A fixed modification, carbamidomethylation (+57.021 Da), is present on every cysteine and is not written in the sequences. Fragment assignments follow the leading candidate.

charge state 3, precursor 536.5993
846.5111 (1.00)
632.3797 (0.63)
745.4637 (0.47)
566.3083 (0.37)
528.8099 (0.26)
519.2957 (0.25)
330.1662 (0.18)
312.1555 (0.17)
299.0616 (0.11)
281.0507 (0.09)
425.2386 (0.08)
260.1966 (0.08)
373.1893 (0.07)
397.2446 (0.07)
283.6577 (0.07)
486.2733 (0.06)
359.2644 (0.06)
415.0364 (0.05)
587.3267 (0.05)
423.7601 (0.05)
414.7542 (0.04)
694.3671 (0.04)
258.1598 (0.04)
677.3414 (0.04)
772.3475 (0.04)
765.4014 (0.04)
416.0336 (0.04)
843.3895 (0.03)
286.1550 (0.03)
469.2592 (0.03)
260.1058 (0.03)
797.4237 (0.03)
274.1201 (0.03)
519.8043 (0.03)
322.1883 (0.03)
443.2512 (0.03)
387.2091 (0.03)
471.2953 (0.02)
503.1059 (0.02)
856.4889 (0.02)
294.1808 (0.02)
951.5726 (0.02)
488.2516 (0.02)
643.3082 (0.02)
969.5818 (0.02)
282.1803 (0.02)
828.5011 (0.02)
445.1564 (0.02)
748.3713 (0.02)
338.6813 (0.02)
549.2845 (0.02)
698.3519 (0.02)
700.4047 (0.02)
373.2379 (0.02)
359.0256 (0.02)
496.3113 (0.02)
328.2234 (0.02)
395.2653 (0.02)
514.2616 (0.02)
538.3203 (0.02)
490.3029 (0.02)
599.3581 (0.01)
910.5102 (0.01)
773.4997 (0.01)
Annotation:
m/z 322.1883: y2
m/z 469.2592: y3
m/z 566.3083: y4
m/z 283.6577: y4(2+)
m/z 694.3671: y5
m/z 765.4014: y6
m/z 286.1550: b2
m/z 514.2616: b4
m/z 643.3082: b5
m/z 772.3475: b6
m/z 843.3895: b7
m/z 549.2845: y4-NH3
m/z 677.3414: y5-NH3
m/z 748.3713: y6-NH3
m/z 258.1598: a2
m/z 486.2733: a4
Leading candidate: WVLDEEAAQPFFR
Conf.: 0.99
Mods: none | Chemical formula: C76H106N18O21 | Precursor mass error: -1.2 ppm | Explained intensity: 17% | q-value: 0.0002 | Protein match: Oxidoreductase, aldo/keto reductase family (MXAN_4003, Q1D590) | Organism: Myxococcus xanthus | Observed mass: 1606.776 Da | Specificity: one end was not made by the enzyme | Stretches of unproven order: W1-V2, L3-D4, F12-R13

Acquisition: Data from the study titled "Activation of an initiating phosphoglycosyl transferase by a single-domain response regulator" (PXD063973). Biological source: Myxococcus xanthus DK 1622. Digest: trypsin. Fragmentation by HCD; spectra measured on Orbitrap Exploris 480.